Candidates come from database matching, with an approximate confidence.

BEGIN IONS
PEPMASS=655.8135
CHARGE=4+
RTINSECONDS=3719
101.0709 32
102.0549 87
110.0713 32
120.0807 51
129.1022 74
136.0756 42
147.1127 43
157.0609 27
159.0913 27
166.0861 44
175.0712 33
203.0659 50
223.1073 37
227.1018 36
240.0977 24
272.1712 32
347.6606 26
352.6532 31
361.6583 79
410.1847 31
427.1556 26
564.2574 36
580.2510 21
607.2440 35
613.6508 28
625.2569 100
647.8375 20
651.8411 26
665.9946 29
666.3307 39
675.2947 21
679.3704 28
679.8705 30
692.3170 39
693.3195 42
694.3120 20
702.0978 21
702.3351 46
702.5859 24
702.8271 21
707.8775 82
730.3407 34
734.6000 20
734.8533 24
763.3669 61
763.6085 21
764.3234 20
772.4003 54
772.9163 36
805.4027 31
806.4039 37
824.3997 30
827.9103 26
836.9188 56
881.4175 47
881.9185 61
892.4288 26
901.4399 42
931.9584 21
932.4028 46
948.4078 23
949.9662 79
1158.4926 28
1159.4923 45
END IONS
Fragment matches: 101.0709 [immonium Q], 102.0549 [immonium E], 110.0713 [immonium H], 129.1022 [y1-H2O+], 147.1127 [y1+], 159.0913 [immonium W], 352.6532 [b7-H2O++], 361.6583 [b7++], 410.1847 [b8++], 427.1556 [internal HSDS], 607.2440 [b6-H2O+], 625.2569 [b6+], 665.9946 [y17+++], 666.3307 [y17+++ 13C], 679.3704 [y11++], 679.8705 [y11++ 13C], 707.8775 [y12++], 772.4003 [y13++], 827.9103 [y14-H2O++], 836.9188 [y14++], 892.4288 [y15-H2O++], 901.4399 [y15++], 948.4078 [b9+], 949.9662 [y16++]
Sequence: TPHSDSPPEEEGPQDTKGVWWIK
Est. probability: 0.90
Also possible: none found
Modified residues: none
Calculated monoisotopic mass: 2619.2241 Da
Explained intensity: 46%
Bonds covered: 8 of 22
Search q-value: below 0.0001
Measured neutral mass: 2619.225 Da
Stretches of unproven order: T1-S6, P13-I22
Looks chimeric with: SDDTLREDPELQAC[+57.0215]WK [z=3] - 203.0659 [b2+], 564.2574 [y4+], 692.3170 [y5+], 805.4027 [y6+], 1158.4926 [b10+]

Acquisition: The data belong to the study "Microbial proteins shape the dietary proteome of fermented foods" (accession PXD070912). Experimental condition: material: tempeh; extract: SDS lysate, S-Trap tryptic peptides. Digestion enzyme: trypsin. Fragment spectra were generated by HCD and measured on Orbitrap Exploris 480.